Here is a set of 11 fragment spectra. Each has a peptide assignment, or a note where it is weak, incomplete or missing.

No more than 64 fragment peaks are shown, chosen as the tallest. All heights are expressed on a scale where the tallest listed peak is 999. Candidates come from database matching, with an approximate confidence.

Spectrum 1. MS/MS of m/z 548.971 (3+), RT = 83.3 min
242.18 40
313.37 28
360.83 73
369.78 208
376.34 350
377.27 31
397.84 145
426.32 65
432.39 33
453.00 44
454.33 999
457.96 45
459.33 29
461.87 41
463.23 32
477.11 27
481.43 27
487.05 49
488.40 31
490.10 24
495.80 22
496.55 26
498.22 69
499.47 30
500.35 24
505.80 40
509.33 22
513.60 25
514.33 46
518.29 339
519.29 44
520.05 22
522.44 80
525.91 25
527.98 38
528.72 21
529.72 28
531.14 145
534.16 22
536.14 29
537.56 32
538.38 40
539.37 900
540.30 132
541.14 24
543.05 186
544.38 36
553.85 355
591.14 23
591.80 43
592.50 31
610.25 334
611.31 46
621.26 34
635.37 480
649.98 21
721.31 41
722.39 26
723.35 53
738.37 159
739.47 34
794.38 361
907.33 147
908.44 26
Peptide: [TMT6plex]-SDSGFAIQAYK[TMT6plex]
Assignment confidence: 99%
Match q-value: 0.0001
Annotated peaks:
mz,ion
454.33,b7++
539.37,y2
635.37,b10++
794.38,b6
553.85,b9++
376.34,y1
518.29,b8++
610.25,y3
369.78,y4++
543.05,prec-H2O+++
738.37,y4
907.33,b7
397.84,b6++
540.30,y2 isotope
426.32,y5++
723.35,b5
611.31,y3 isotope
461.87,y6++
739.47,y4 isotope
377.27,y1 isotope
908.44,b7 isotope

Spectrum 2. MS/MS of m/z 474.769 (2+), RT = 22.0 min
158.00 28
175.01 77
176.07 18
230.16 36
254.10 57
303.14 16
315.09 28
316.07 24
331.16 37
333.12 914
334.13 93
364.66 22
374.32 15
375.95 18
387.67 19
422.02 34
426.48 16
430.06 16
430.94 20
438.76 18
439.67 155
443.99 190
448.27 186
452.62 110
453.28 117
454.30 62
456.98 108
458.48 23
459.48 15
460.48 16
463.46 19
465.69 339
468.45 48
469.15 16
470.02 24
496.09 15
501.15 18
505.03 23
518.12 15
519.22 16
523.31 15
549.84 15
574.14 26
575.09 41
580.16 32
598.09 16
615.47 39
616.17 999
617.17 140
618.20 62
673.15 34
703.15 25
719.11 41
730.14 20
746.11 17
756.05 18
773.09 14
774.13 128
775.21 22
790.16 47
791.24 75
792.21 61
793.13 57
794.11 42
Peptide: [TMT6plex]-TIGDGTR
Assignment confidence: 99%
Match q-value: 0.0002
Protein match: Processing of 1, ribonuclease P/MRP family, (S. cerevisiae) (Pop1, Q8K205)
Location: 399-405
Taxon: Mus musculus
Annotated peaks:
mz,ion
616.17,b4
333.12,y3
465.69,prec-H2O++
443.99,b2
448.27,y4
617.17,b4 isotope
774.13,b6
175.01,y1
331.16,b1
673.15,b5
315.09,y3-H2O
158.00,y1-NH3
505.03,y5
775.21,b6 isotope

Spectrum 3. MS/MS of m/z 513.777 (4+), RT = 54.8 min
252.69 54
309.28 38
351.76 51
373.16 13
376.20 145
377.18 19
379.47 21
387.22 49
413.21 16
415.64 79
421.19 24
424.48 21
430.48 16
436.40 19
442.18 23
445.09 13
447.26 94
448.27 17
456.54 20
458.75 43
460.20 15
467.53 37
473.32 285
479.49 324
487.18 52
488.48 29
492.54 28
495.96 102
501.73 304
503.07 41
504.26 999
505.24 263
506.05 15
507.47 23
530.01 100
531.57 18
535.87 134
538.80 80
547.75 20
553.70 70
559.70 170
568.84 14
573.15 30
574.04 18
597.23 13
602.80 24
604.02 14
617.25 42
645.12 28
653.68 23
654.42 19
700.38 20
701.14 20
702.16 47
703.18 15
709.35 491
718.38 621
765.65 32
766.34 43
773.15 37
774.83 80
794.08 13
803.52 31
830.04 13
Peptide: [TMT6plex]-C[Carbamidomethyl]GGNEM[Oxidation]DSLLIIQK[TMT6plex]
Assignment confidence: 75%
Other possibilities: [TMT6plex]-C[Carbamidomethyl]LVIDEADRM[Oxidation]VEK[TMT6plex] (5%)
Annotated peaks, assuming the first:
mz,ion
504.26,y2 or b3
718.38,b11++ or y10++
376.20,y1
447.26,b2
774.83,y11++ or b12++
617.25,y3
803.52,y12++
377.18,y1 isotope
448.27,b2 isotope

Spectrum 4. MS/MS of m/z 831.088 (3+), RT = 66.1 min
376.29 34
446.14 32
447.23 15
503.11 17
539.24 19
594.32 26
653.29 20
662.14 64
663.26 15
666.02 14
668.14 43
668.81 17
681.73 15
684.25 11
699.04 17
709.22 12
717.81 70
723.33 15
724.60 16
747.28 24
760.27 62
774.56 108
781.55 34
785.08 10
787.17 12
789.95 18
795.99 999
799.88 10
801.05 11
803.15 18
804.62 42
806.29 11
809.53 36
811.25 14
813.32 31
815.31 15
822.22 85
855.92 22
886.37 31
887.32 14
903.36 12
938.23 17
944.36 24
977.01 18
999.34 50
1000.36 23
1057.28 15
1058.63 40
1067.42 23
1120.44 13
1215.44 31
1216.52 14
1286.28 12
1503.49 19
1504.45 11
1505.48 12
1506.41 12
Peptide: [TMT6plex]-GQGTFDGEENAVLYQNYK[TMT6plex]
Assignment confidence: 90%
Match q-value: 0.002
Protein match: Rho guanine nucleotide exchange factor 26 (Arhgef26, D3YYY8)
Location: 365-382
Taxon: Mus musculus
Annotated peaks:
mz,ion
774.56,b13++
717.81,b12++
668.14,b11++
1058.63,b17++
781.55,y4
376.29,y1
886.37,y13++
944.36,y5
855.92,b14++
653.29,y3

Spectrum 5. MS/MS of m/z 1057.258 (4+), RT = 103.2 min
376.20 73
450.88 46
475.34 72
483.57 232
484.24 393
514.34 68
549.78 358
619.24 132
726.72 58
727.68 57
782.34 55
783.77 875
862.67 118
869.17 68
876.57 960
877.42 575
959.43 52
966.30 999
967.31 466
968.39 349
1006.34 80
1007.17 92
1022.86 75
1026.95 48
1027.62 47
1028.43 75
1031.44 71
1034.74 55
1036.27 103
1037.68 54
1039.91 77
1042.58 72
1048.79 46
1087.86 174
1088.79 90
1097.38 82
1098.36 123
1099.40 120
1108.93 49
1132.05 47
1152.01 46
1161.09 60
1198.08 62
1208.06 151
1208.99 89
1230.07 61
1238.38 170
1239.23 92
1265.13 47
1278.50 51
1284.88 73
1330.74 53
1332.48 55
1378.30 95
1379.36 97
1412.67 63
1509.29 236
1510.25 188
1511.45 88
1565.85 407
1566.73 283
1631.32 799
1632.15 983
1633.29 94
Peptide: [TMT6plex]-ELHGDFVAPEQLWPYGEDTPFQDDLMPSYNEK[TMT6plex]
Assignment confidence: 90%
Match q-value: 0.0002
Protein match: Protein O-mannose kinase (Pomk, Q3TUA9)
Location: 247-278
Taxon: Mus musculus
Annotated peaks:
mz,ion
966.30,y6
876.57,b13++
783.77,b12++
967.31,y6 isotope
549.78,b8++
483.57,y6++
1238.38,y19++
1208.06,b19++
619.24,y3
1098.36,b8
1097.38,y7
1006.34,b15++
376.20,y1
869.17,y5
514.34,b7++
726.72,b11++
1034.74,b16++
782.34,y4
1027.62,b7

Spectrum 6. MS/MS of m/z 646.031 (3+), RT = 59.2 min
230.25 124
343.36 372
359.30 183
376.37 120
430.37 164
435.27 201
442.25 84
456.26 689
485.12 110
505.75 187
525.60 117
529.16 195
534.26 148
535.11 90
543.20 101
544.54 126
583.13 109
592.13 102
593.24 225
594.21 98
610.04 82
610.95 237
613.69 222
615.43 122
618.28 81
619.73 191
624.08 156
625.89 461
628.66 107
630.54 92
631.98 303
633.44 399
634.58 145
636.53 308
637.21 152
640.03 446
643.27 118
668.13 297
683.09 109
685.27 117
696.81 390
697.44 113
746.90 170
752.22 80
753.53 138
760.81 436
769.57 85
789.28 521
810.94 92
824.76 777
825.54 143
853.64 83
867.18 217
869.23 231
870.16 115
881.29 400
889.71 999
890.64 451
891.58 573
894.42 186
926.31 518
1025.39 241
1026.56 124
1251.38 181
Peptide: [TMT6plex]-EAVRPEVGPEVQQLR
Assignment confidence: 99%
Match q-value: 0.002
Protein match: Kelch-like protein 42 (Klhl42, Q8BFQ9)
Location: 40-54
Taxon: Mus musculus
Annotated peaks:
mz,ion
824.76,b13++
456.26,b6++
789.28,y14++
926.31,y8
625.89,y11++
640.03,prec-H2O+++
760.81,b12++
881.29,b14++
696.81,b11++
343.36,b4++
1025.39,y9
869.23,y7
435.27,y7++
529.16,b3
505.75,b7++
894.42,b6-NH3
1251.38,y11
534.26,b8++
1026.56,y9 isotope
643.27,y5
685.27,b4
870.16,y7 isotope
583.13,b9++

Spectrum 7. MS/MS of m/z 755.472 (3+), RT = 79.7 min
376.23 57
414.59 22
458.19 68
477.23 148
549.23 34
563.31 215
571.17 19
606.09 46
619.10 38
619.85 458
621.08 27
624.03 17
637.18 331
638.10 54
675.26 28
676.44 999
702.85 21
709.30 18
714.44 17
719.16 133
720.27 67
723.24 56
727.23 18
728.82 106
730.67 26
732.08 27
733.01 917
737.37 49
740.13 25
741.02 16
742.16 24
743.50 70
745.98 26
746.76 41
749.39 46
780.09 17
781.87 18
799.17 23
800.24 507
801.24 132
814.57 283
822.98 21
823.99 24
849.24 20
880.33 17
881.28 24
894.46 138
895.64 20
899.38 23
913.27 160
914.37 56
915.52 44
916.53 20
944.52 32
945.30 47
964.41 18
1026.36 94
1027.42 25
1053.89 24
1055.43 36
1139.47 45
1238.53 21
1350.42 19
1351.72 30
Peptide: [TMT6plex]-K[TMT6plex]LQSPIILLYC[Carbamidomethyl]TK[TMT6plex]
Assignment confidence: 99%
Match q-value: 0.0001
Protein match: Glutamate receptor ionotropic, NMDA 2B (Grin2b, Q01097)
Location: 222-234
Taxon: Mus musculus
Annotated peaks:
mz,ion
676.44,b8++
733.01,b9++
800.24,y4
619.85,b7++
637.18,y3
814.57,b10++
563.31,b6++
913.27,y5
477.23,y2
894.46,b11++
719.16,y10++
801.24,y4 isotope
1026.36,y6
458.19,b4++
376.23,y1
914.37,y5 isotope
638.10,y3 isotope
1139.47,y7
619.10,y3-H2O
1351.72,b8
675.26,y9++
1027.42,y6 isotope
1238.53,b7

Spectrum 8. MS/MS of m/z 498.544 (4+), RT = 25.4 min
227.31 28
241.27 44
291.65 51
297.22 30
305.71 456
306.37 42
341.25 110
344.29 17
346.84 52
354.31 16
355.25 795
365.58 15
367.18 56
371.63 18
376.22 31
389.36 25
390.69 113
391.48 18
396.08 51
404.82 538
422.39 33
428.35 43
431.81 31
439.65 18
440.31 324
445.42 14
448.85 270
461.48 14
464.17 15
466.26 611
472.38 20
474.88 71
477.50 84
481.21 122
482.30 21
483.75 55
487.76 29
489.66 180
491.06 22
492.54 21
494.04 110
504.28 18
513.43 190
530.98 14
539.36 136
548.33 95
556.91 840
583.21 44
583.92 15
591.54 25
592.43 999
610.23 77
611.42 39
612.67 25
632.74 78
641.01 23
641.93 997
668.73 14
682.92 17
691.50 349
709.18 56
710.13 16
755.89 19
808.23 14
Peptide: [TMT6plex]-NHEVVASEYK[TMT6plex]K[TMT6plex]
Assignment confidence: 99%
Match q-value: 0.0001
Annotated peaks:
mz,ion
592.43,y6++
641.93,y7++
556.91,y5++
355.25,b4++
404.82,b5++
305.71,b3++
691.50,y8++
440.31,b6++
448.85,y3++
513.43,y4++
539.36,b8-H2O++ or b10+++
481.21,b2
494.04,prec-H2O++++
548.33,b8++
610.23,b3
709.18,b4
483.75,b7++
611.42,b3 isotope
376.22,y1
482.30,b2 isotope
710.13,b4 isotope

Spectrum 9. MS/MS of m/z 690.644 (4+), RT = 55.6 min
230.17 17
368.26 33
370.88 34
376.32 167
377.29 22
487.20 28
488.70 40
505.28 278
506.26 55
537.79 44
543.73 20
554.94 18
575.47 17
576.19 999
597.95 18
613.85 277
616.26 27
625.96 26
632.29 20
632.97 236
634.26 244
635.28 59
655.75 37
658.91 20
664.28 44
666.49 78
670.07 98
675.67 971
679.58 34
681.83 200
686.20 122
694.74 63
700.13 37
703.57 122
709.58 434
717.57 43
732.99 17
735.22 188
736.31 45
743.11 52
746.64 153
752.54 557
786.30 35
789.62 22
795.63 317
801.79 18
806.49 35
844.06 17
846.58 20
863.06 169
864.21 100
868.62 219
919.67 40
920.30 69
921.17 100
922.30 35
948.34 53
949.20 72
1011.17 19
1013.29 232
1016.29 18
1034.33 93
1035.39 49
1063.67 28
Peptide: [TMT6plex]-QRPEGIK[TMT6plex]PVFDLGETEEK[TMT6plex]
Assignment confidence: 99%
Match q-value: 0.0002
Protein match: MAP kinase-activating death domain protein (Madd, Q80U28)
Location: 1137-1154
Taxon: Mus musculus
Annotated peaks:
mz,ion
576.19,b11+++
675.67,b14+++
752.54,b16+++
709.58,b15+++
795.63,b17+++ or y17-H2O+++
505.28,y2
613.85,b12+++
634.26,y3
632.97,b13+++
1013.29,b14++
735.22,y4
376.32,y1
746.64,y11++
686.20,prec-H2O++++
921.17,y6
1034.33,y7
635.28,y3 isotope
506.26,y2 isotope
948.34,b13++
1035.39,y7 isotope
736.31,y4 isotope
922.30,y6 isotope
368.26,y4++
1063.67,b15++
487.20,y2-H2O
616.26,y3-H2O
377.29,y1 isotope

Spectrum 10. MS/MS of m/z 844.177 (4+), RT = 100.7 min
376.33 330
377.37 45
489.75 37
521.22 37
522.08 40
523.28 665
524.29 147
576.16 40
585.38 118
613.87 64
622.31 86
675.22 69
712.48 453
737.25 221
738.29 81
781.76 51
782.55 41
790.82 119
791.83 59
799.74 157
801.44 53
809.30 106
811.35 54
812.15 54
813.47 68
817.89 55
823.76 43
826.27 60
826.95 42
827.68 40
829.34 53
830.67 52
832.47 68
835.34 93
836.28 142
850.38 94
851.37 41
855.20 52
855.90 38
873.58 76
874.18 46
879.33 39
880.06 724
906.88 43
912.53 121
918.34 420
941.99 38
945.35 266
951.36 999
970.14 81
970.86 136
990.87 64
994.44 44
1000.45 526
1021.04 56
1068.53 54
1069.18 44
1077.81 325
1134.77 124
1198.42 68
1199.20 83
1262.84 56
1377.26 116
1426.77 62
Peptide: [TMT6plex]-AEEHEESQGPVGTETETINQQLDVFK[TMT6plex]
Assignment confidence: 99%
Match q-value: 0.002
Protein match: Dystonin (Dst, Q91ZU6)
Location: 5231-5256
Taxon: Mus musculus
Annotated peaks:
mz,ion
523.28,y2
376.33,y1
1077.81,b18++
737.25,y4
524.29,y2 isotope
970.86,b16++
1134.77,b19++
790.82,b13++
585.38,b8++
850.38,y5
622.31,y3
738.29,y4 isotope
832.47,y5-H2O
613.87,b9++
1021.04,b17++
377.37,y1 isotope
851.37,y5 isotope
521.22,b7++
489.75,y6++

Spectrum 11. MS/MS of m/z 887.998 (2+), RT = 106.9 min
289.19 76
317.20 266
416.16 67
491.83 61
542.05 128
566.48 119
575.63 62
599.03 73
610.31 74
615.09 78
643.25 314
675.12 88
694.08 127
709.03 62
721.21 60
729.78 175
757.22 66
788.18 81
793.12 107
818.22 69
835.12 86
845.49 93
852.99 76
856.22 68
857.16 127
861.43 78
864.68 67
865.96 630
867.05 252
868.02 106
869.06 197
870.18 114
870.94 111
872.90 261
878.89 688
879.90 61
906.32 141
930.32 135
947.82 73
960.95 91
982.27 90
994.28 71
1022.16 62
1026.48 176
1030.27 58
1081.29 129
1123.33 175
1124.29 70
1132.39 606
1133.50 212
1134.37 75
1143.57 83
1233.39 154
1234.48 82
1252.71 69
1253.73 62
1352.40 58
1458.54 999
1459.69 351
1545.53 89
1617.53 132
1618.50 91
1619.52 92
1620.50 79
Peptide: [TMT6plex]-SPQTPELVSALTFR
Assignment confidence: 99%
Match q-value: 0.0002
Protein match: Constitutive coactivator of PPAR-gamma-like protein 2 (Fam120c, Q8C3F2)
Location: 698-711
Taxon: Mus musculus
Annotated peaks:
mz,ion
1458.54,y13
878.89,prec-H2O++
1132.39,y10
1459.69,y13 isotope
643.25,b4
317.20,b1
1133.50,y10 isotope
869.06,b6
729.78,y13++
1233.39,y11
906.32,y8
1081.29,b8
542.05,b3
694.08,y6
566.48,y10++
870.18,b6 isotope
793.12,y7
982.27,b7
1234.48,y11 isotope
615.09,a4
1352.40,b11

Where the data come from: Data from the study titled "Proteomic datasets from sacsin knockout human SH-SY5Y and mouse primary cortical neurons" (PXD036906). The biological material was derived from Mus musculus. The digesting enzyme was trypsin. Method used for fragmentation: CID. Fragment masses are of low resolution, good to about 0.5 m/z.